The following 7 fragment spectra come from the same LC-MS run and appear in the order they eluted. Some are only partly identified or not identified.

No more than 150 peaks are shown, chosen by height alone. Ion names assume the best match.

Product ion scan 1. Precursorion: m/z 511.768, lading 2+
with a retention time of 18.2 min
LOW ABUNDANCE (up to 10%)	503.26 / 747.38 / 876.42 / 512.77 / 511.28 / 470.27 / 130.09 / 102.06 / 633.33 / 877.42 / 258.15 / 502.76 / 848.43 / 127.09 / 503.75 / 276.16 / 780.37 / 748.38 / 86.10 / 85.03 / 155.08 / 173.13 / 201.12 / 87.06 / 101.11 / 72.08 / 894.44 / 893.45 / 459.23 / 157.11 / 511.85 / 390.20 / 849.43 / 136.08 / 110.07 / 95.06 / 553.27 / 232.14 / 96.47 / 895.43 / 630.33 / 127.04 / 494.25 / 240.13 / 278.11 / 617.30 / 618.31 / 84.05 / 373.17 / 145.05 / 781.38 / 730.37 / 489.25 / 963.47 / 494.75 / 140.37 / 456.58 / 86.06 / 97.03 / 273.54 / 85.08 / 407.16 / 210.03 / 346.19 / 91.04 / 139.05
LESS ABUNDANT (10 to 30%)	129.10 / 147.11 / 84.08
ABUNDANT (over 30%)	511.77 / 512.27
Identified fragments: 147.11 y1, 276.16 y2, 390.20 y3, 553.27 y4, 470.27 b4, 633.33 b5, 747.38 b6, 876.42 b7, 129.10 y1-H2O, 130.09 y1-NH3, 258.15 y2-H2O, 373.17 y3-NH3, 848.43 a7, 502.76 p-H2O^2, 503.26 p-NH3^2, 511.77 p^2, 278.11 internal YN, 84.05 immonium E-H2O, 84.08 immonium K-NH3, 86.10 immonium L/I, 87.06 immonium N, 101.11 immonium K, 102.06 immonium E, 136.08 immonium Y, 85.08 immonium K-NH3+i, 503.75 p-NH3^2+i, 512.27 p^2+i, 512.77 p^2+2i, 748.38 b6+i, 849.43 a7+i, 877.42 b7+i
Interpretation: RLAEYNEK (75%)

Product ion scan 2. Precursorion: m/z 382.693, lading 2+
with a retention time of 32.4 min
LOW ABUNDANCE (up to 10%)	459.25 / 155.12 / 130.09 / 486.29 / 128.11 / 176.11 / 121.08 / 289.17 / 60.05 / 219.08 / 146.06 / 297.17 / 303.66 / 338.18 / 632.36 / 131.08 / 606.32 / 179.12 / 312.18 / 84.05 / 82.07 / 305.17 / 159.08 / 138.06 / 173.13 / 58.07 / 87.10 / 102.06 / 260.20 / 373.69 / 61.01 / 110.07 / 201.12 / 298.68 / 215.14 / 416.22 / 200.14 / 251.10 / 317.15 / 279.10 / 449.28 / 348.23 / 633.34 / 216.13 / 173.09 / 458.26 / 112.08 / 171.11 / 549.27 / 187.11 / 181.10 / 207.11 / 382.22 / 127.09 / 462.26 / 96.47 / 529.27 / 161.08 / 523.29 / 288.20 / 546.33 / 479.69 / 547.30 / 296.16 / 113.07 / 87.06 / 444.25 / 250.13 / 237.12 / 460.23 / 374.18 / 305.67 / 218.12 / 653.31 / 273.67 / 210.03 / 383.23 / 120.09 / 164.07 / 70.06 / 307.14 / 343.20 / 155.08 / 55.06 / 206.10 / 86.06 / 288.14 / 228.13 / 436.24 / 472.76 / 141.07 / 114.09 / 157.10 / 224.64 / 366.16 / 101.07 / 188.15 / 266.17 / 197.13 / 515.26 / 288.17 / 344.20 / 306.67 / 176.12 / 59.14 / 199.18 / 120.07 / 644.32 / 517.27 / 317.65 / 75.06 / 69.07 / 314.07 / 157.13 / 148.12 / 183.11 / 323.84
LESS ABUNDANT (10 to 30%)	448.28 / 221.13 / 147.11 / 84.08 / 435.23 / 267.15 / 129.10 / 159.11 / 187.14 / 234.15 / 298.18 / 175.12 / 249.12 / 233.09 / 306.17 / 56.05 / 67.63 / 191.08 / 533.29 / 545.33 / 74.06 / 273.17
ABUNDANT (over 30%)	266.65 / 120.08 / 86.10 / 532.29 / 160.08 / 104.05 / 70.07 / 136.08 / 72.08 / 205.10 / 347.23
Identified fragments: no assignments
Interpretation: no confident match

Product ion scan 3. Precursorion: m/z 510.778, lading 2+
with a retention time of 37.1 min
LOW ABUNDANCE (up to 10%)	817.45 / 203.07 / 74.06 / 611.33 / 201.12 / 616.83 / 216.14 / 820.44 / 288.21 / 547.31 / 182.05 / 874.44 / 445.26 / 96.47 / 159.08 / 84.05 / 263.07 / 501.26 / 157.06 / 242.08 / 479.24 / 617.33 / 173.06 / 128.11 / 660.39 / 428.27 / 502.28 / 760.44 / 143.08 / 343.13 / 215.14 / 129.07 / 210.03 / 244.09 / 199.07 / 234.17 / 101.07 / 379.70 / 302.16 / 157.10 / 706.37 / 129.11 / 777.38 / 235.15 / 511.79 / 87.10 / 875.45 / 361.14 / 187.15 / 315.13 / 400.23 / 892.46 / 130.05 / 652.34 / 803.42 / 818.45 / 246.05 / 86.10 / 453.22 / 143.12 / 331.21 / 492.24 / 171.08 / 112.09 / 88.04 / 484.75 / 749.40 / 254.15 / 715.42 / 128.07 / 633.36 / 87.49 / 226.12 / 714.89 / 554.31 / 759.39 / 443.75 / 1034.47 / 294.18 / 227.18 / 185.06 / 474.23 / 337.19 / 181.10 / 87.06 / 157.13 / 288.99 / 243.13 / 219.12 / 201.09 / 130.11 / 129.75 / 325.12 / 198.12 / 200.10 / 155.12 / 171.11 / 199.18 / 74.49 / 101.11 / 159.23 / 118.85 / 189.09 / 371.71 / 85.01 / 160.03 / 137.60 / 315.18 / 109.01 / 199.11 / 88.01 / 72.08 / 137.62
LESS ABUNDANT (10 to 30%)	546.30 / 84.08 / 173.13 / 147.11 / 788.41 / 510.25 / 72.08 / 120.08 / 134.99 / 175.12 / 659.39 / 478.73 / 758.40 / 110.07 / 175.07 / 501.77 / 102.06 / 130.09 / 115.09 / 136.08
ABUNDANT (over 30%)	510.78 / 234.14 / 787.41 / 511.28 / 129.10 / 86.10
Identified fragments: 147.11 y1, 234.14 y2, 749.40 y6, 820.44 y7, 201.12 b2, 428.27 b4, 787.41 b7, 874.44 b8, 129.10 y1-H2O, 130.09 y1-NH3, 216.14 y2-H2O, 803.42 y7-NH3, 254.15 b3-H2O, 173.13 a2, 501.77 p-H2O^2, 510.78 p^2, 84.08 immonium K-NH3, 86.10 immonium L/I, 88.04 immonium D, 101.11 immonium K, 112.09 immonium R-NH3, 120.08 immonium F, 87.10 immonium L/I+i, 235.15 y2+i, 502.28 p-H2O^2+i, 511.28 p^2+i, 788.41 b7+i, 875.45 b8+i
Interpretation: SLARPFDSK (65%)

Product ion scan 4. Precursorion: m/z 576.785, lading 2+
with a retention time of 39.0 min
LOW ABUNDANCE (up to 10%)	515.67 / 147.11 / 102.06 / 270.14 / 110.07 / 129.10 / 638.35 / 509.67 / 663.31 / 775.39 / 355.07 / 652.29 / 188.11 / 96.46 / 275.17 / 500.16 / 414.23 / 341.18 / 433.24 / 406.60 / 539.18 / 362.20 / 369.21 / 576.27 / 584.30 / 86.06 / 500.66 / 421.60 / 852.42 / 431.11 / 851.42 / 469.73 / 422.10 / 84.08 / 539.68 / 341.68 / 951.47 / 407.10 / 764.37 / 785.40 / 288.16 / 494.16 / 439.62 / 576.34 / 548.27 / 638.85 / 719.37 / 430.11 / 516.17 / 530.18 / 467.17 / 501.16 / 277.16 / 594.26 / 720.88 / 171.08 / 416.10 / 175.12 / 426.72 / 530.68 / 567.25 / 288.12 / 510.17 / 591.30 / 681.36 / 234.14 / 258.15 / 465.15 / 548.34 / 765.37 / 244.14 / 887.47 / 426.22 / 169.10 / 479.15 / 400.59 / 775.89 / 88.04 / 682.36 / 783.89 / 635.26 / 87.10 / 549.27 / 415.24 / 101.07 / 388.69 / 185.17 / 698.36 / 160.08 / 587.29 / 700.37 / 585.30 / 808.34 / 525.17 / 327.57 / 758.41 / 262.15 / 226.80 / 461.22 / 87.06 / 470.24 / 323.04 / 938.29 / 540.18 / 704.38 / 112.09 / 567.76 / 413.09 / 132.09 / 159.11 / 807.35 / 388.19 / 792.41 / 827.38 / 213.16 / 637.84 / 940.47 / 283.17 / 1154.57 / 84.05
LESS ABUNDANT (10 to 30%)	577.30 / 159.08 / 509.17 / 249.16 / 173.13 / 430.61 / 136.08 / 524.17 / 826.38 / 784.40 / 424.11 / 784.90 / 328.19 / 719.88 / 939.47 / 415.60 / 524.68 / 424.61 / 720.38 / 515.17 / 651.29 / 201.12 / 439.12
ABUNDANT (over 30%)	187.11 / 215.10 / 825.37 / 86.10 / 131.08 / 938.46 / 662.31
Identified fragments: 147.11 y1, 275.17 y2, 362.20 y3, 433.24 y4, 548.27 y5, 662.31 y6, 825.37 y7, 938.46 y8, 469.73 y8^2, 215.10 b2, 328.19 b3, 129.10 y1-H2O, 258.15 y2-NH3, 808.34 y7-NH3, 461.22 y8-NH3^2, 587.29 b5-H2O, 88.04 a1, 187.11 a2, 131.08 internal AS-CO, 159.08 internal AS, 185.17 internal VL-CO, 213.16 internal VL, 249.16 internal LY-CO, 277.16 internal LY, 84.05 immonium Q-NH3, 84.08 immonium K-NH3, 86.10 immonium L/I, 87.06 immonium N, 101.07 immonium Q, 136.08 immonium Y, 87.10 immonium L/I+i, 132.09 internal AS-CO+i, 160.08 internal AS+i, 188.11 a2+i, 549.27 y5+i, 663.31 y6+i, 826.38 y7+i, 827.38 y7+2i, 939.47 y8+i, 940.47 y8+2i
Interpretation: DVLYNDASQK (90%)

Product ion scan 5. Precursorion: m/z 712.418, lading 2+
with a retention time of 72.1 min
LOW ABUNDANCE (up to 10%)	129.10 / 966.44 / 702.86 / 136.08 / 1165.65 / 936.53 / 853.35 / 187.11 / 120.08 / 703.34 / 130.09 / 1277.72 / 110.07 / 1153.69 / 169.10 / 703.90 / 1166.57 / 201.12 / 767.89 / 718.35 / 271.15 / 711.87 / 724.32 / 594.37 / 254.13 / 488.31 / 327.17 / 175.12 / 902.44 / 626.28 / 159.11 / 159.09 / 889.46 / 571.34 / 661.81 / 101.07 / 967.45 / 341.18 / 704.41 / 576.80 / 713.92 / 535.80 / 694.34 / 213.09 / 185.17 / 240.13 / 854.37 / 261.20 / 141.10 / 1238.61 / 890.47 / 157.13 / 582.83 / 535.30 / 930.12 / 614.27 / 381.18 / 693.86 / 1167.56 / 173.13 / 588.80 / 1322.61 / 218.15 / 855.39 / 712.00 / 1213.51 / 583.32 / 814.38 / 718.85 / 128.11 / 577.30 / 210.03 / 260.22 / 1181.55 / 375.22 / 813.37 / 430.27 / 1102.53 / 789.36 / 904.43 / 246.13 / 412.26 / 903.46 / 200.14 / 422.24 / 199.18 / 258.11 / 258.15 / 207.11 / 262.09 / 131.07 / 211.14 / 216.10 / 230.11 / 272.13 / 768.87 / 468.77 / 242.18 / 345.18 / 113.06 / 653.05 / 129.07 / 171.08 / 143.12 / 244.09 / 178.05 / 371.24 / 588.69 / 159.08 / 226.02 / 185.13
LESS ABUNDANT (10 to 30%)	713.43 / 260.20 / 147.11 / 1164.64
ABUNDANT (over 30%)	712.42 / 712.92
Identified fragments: 147.11 y1, 260.20 y2, 375.22 y3, 488.31 y4, 1153.69 y10, 271.15 b2, 594.37 b5, 936.53 b8, 468.77 b8^2, 1164.64 b10, 582.83 b10^2, 1277.72 b11, 129.10 y1-H2O, 130.09 y1-NH3, 254.13 b2-NH3, 703.90 p-NH3^2, 712.42 p^2, 101.07 immonium Q, 261.20 y2+i, 712.92 p^2+i, 713.43 p^2+2i, 1165.65 b10+i
Interpretation: NRPIIVQDLDLK (90%)

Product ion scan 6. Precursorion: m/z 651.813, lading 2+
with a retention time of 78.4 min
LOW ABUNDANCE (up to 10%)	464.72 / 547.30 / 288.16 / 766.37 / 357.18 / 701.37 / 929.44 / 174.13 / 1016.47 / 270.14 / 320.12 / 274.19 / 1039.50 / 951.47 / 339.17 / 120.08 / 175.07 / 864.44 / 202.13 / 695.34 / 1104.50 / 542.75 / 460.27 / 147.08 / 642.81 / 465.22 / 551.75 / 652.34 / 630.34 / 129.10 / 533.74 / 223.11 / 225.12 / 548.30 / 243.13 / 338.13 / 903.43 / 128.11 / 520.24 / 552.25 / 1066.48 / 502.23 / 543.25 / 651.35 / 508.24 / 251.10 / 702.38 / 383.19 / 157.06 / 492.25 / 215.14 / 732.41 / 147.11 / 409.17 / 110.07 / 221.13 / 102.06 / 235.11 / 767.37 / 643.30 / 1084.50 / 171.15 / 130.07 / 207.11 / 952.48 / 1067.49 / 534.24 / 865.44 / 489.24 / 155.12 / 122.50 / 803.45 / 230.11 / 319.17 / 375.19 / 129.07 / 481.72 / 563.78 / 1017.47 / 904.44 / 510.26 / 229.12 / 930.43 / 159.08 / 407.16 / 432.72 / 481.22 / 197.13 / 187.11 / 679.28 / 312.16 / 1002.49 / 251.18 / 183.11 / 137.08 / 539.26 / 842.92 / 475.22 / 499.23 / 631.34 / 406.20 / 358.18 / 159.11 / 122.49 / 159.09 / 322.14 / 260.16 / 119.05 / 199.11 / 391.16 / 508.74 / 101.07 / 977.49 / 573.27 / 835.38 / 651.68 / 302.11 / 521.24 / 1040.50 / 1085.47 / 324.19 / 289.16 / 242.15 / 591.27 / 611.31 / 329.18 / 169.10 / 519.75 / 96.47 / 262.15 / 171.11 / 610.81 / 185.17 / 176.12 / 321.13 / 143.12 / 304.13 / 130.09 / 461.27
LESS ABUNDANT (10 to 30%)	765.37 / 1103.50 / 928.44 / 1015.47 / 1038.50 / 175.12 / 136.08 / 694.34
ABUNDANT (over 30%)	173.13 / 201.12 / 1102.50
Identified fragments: no assignments
Interpretation: unknown

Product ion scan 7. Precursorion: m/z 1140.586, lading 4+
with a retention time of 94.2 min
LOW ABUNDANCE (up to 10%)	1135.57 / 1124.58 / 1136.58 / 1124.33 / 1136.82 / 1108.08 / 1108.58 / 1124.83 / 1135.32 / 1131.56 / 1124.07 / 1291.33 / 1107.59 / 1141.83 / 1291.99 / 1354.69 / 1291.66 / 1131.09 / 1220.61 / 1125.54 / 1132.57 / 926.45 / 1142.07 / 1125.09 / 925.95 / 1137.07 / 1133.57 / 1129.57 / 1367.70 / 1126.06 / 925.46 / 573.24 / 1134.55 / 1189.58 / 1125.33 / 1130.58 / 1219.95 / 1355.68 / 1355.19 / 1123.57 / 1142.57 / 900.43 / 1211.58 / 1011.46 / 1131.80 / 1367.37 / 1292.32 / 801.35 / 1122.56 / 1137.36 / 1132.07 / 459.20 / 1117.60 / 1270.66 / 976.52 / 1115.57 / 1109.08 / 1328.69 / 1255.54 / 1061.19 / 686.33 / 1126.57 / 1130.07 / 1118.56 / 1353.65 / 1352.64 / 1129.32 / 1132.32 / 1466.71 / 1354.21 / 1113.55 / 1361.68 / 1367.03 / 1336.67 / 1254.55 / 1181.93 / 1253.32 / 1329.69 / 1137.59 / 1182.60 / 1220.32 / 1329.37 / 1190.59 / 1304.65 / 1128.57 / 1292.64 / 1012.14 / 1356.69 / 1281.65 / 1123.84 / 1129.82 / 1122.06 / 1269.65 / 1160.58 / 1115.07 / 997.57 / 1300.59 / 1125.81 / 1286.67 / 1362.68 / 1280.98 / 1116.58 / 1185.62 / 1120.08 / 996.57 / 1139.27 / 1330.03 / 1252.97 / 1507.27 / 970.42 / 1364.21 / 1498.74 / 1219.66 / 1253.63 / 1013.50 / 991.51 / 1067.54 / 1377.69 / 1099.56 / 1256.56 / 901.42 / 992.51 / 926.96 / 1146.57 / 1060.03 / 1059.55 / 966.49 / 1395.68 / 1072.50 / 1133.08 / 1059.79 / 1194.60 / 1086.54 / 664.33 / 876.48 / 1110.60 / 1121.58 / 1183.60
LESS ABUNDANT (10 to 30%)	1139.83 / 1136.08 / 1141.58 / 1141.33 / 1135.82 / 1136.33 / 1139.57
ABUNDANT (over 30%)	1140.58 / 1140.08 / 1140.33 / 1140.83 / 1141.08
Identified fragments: no assignments
Interpretation: unassigned

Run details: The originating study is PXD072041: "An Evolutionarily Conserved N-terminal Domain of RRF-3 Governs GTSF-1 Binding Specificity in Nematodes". Species listed for the study: Caenorhabditis briggsae and Pristionchus pacificus. Sample details: material: whole animals (gravid adults); genotype: wild type; treatment: IgG control (rabbit IgG); time: adult; extract: immunoprecipitation. Digest: trypsin. The peptide ions were fragmented by HCD; the mass spectrometer was Q Exactive Plus.